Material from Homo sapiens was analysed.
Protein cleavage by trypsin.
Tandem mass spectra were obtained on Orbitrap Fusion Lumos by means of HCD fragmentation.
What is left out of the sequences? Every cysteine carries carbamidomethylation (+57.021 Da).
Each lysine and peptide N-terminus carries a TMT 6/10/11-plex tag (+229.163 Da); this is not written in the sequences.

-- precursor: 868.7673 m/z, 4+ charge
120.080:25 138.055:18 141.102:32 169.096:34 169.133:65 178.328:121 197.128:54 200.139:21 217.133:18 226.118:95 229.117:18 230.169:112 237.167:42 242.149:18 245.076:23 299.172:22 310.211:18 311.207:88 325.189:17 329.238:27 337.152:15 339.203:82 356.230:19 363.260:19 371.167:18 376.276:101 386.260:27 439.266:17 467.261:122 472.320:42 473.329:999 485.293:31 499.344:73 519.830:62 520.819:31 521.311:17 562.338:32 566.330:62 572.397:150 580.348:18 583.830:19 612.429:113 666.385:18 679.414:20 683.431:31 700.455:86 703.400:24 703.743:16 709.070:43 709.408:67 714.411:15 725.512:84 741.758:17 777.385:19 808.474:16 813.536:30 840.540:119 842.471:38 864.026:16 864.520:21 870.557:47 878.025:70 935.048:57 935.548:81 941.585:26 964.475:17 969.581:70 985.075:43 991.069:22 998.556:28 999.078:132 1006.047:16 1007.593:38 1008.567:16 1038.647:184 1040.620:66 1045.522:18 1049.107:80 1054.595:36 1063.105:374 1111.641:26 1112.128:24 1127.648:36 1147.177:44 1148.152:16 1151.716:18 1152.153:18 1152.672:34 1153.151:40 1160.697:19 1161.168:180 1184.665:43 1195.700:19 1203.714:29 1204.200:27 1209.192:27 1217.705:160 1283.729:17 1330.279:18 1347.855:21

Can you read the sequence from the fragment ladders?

Charge 4+ and m/z 868.7673 put the neutral mass of the precursor at 3471.040 Da.

y-ion ladder, read starting at the C-terminus, from H2O plus a proton (19.018):
y1 376.276: +357.258 = K(+229.16)
y2 473.329: +97.053 = P
y3 572.397: +99.068 = V
y4 700.455: +128.058 = Q
y5 813.536: +113.081 = L/I
y6 870.557: +57.021 = G
y8 1038.647: +168.090 = a mass that would fit A + P
y(n) 1347.855: +309.208 = a gap that this step does not resolve
Between the last y ion and the whole peptide (MH+): 2124.19 = a gap that this step does not resolve

b-ion ladder, read starting at the N-terminus, from a single proton (1.007):
b1 329.238: +328.231 = V with the terminal +229.16
b2 386.260: +57.022 = G
b3 499.344: +113.084 = L/I
b4 612.429: +113.085 = L/I
b5 725.512: +113.083 = L/I
b6 840.540: +115.028 = D
b7 969.581: +129.041 = E
b8 1040.620: +71.039 = A
b9 1127.648: +87.028 = S
b10 1184.665: +57.017 = G
b11 1283.729: +99.064 = V

Between the cleavages of b 1283.729 and y 1347.855, by the precursor mass: 841.47 = a gap that this step does not resolve

That gives VGLLLDEASGV{841.47}{309.208}{168.090}GLQVPK; these steps do not settle the rest. L = Leu or Ile.

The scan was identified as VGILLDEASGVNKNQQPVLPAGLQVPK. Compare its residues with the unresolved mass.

NK[+229.1629]NQQ weighs 841.461, for the gap of 841.47.
PVL weighs 309.205, for the gap of 309.208.
PA weighs 168.090, for the gap of 168.090.
The whole peptide comes to 3471.043 Da, against 3471.040 measured.

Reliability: 99%
Explained peaks: 141.10: internal PA-28 | 169.10: internal PA | 169.13: internal PV-28 | 197.13: internal PV | 226.12: internal QP | 229.12: internal LD | 230.17: whole tag | 237.17: y(2)^2 | 242.15: internal LQ | 245.08: internal DE | 299.17: internal GLQ | 310.21: internal PVL | 325.19: internal QPV | 329.24: b(1) | 339.20: internal LPAG | 371.17: internal NQQ | 376.28: y(1) | 386.26: b(2) | 467.26: internal PAGLQ | 473.33: y(2) | 499.34: b(3) | 519.83: y(8)^2 | 566.33: internal PAGLQV | 572.40: y(3) | 612.43: b(4) | 683.43: y(4)-17 | 700.46: y(4) | 714.41: internal NKNQ | 725.51: b(5) | 813.54: y(5) | 840.54: b(6) | 870.56: y(6) | 878.03: b(13)^2 | 935.05: b(14)^2 | 935.55: b(14)^2+i | 941.59: a(7) | 969.58: b(7) | 999.08: b(15)^2 | 1038.65: y(8) | 1040.62: b(8) | 1054.60: b(16)-17^2 | 1063.11: b(16)^2 | 1111.64: b(17)^2 | 1127.65: b(9) | 1152.15: b(18)-18^2 | 1161.17: b(18)^2 | 1184.67: b(10) | 1209.19: b(19)-17^2 | 1217.71: b(19)^2 | 1283.73: b(11) | 1347.86: y(11)